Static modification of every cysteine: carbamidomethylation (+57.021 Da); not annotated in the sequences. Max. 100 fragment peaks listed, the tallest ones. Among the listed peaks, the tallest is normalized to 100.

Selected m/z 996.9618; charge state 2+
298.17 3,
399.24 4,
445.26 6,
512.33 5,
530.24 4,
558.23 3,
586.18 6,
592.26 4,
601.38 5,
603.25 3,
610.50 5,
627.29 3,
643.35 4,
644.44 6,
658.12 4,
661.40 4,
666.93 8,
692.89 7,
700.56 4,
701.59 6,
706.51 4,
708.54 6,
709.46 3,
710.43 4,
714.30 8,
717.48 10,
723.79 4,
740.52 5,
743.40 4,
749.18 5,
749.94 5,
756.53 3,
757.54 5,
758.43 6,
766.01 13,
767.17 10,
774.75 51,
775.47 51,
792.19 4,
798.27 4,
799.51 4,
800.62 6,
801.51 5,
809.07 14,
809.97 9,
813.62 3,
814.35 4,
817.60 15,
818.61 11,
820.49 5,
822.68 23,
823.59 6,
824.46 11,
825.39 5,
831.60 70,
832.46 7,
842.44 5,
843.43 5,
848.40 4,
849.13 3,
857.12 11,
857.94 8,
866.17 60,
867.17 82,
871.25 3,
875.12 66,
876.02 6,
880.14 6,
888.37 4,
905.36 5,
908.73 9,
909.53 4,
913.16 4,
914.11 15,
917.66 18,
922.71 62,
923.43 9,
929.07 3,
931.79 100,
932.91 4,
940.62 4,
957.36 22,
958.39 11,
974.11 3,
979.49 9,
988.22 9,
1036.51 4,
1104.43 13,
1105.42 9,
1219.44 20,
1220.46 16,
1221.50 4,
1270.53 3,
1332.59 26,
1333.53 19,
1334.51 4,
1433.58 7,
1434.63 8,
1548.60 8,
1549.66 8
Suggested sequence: HCQCKQDFN[+0.9840]ITDISLL
How sure: 95%
PTMs: deamidation on N9 | Formula: C84H133N23O29S2 | Theoretical neutral mass: 1991.9081 Da | Mass error: +0.5 ppm | Bonds covered: 13 of 15 | Species: Homo sapiens | Order not fixed by the main ion series: H1-C2, Q3-C4
Interpreted peaks:
m/z 445.26: y_4+
m/z 661.40: y_6+
m/z 1036.51: y_9+
m/z 848.40: y_14++
m/z 298.17: b_2+
m/z 586.18: b_4+
m/z 714.30: b_5+
m/z 842.44: b_6+
m/z 957.36: b_7+
m/z 1104.43: b_8+
m/z 1219.44: b_9+
m/z 1332.59: b_10+
m/z 666.93: b_10++
m/z 1433.58: b_11+
m/z 717.48: b_11++
m/z 1548.60: b_12+
m/z 774.75: b_12++
m/z 831.60: b_13++
m/z 875.12: b_14++
m/z 931.79: b_15++
m/z 643.35: y_6-H2O+
m/z 756.53: y_7-H2O+
m/z 824.46: b_6-H2O+
m/z 558.23: a_4+
m/z 814.35: a_6+
m/z 988.22: p-H2O++
m/z 958.39: b_7+ 13C
m/z 1105.42: b_8+ 13C
m/z 1220.46: b_9+ 13C
m/z 1333.53: b_10+ 13C

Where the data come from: The sample originates from Homo sapiens. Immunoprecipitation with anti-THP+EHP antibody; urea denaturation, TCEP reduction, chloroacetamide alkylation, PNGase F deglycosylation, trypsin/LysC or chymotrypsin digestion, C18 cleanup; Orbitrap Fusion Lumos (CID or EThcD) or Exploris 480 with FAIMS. Recorded for this sample: method: Orbitrap Fusion Lumos, chymotrypsin digest, CID. Proteins were digested with chymotrypsin. MS2 fragmentation method: CID. Fragment masses are of low resolution, good to about 0.5 m/z.